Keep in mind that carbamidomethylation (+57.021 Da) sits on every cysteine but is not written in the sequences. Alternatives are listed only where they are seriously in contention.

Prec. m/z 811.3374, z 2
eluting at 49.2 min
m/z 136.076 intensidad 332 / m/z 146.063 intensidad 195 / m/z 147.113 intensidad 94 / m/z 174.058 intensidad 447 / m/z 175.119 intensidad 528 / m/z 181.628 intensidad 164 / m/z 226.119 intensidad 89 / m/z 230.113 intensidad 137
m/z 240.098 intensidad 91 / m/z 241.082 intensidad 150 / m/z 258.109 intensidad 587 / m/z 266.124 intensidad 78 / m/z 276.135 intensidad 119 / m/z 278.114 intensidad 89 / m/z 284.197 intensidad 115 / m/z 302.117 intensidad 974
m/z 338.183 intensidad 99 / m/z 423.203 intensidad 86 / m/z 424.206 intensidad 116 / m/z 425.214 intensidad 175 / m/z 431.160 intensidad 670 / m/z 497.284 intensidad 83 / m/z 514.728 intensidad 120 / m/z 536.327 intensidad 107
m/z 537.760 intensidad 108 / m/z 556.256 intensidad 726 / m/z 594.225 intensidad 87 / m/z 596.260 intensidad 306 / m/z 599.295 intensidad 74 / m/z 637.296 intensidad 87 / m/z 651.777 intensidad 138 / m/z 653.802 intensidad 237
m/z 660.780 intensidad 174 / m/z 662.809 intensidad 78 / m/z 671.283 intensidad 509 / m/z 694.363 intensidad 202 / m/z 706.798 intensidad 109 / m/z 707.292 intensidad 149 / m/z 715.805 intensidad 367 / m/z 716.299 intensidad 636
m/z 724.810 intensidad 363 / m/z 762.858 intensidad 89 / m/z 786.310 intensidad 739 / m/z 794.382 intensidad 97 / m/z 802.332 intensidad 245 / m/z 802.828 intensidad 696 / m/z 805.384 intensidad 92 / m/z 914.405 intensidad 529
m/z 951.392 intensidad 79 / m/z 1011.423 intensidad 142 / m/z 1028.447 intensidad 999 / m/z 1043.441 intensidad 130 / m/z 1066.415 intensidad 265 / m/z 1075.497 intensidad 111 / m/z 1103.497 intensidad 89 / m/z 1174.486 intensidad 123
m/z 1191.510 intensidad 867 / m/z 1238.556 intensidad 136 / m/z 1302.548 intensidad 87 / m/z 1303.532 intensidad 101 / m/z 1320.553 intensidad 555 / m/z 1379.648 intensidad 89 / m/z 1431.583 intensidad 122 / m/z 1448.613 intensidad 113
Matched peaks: 175.119 y1 +R; 338.183 y2 +Y; 425.214 y3 +S; 556.256 y4 +M; 671.283 y5 +D; 786.310 y6 +D; 914.405 y7 +K; 1028.447 y8 +N; 514.728 y8²⁺; 1191.510 y9 +Y; 596.260 y9²⁺; 1320.553 y10 +E; 660.780 y10²⁺; 1448.613 y11 +Q; 724.810 y11²⁺; 174.058 b1 +(ac)-M; 302.117 b2 +Q; 431.160 b3 +E; 594.225 b4 +Y; 951.392 b7 +NKD; 1066.415 b8 +D; 1011.423 y8-NH3; 1174.486 y9-NH3; 1302.548 y10-H2O; 1303.532 y10-NH3; 651.777 y10-H2O²⁺; 1431.583 y11-NH3; 715.805 y11-H2O²⁺; 716.299 y11-NH3²⁺; 146.063 a1; 802.332 precursor-H2O²⁺; 802.828 precursor-NH3²⁺; 230.113 internal QE-CO; 240.098 internal QE-H2O; 258.109 internal QE; 278.114 internal YN; 136.076 Imm-Y
Rank 1: (ac)-MQEYNKDDMSYR
Estimated confidence: 0.99
Other candidates: none
PTMs: acetylation on the N-terminus; Molecular formula: C67H100N18O25S2; Matched intensity: 81%

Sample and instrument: The origin of the sample is Cricetulus griseus. Proteolytic enzyme: trypsin. Acquired on Orbitrap Eclipse with HCD.